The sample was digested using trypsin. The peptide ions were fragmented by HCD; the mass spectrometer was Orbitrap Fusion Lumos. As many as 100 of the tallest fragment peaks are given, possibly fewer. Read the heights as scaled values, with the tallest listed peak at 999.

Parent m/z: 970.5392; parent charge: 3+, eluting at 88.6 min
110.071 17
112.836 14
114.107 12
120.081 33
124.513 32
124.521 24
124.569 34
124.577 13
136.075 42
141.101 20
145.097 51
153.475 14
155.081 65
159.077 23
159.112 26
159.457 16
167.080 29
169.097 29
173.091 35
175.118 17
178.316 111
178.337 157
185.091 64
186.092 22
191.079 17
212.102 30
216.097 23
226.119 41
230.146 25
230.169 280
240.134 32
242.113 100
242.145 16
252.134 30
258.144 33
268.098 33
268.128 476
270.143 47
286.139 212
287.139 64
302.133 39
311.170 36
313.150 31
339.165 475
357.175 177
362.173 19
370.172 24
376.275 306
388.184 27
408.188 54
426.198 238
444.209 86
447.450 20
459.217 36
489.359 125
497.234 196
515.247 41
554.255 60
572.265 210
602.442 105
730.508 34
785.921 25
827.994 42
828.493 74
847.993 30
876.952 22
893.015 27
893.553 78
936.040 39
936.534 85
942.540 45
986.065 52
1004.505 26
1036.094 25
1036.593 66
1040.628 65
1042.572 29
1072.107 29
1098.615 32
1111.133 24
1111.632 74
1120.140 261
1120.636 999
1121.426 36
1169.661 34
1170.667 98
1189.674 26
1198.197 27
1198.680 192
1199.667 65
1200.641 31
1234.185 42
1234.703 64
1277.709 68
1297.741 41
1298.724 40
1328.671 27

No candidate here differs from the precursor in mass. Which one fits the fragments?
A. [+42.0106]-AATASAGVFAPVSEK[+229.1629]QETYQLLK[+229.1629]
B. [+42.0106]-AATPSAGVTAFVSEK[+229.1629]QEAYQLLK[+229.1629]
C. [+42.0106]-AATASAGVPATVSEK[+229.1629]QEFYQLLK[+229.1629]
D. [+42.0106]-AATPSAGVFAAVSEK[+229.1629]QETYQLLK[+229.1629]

Option C.

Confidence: 99%
Peak assignments: b3-H2O at 268.13, b4-H2O at 339.17, y1 at 376.28, intact tag at 230.17, y15²⁺ at 1120.14, b5-H2O at 426.20, b3 at 286.14, b7 at 572.27, b6-H2O at 497.23, b4 at 357.18, y2 at 489.36, y3 at 602.44, b5 at 444.21, y11²⁺ M+1 at 936.53, y5 at 893.55, y15-NH3²⁺ at 1111.63, y9²⁺ M+1 at 828.49, AT-H2O internal at 155.08, y6 at 1040.63, b2 at 185.09, b7-H2O at 554.26, AT-CO internal at 145.10, PAT internal at 270.14, immonium Y at 136.08, y9²⁺ at 827.99, y8 at 1297.74, b6 at 515.25, y11²⁺ at 936.04, AT internal at 173.09, y7 at 1169.66, y4 at 730.51, a3 at 258.14, immonium F at 120.08, PAT-H2O internal at 252.13, b2-H2O at 167.08, PA internal at 169.10, y17²⁺ at 1198.20, y17-NH3²⁺ at 1189.67, y13²⁺ at 1036.09, y15-H2O²⁺ at 1111.13, SAG internal at 216.10, AS internal at 159.08, PA-CO internal at 141.10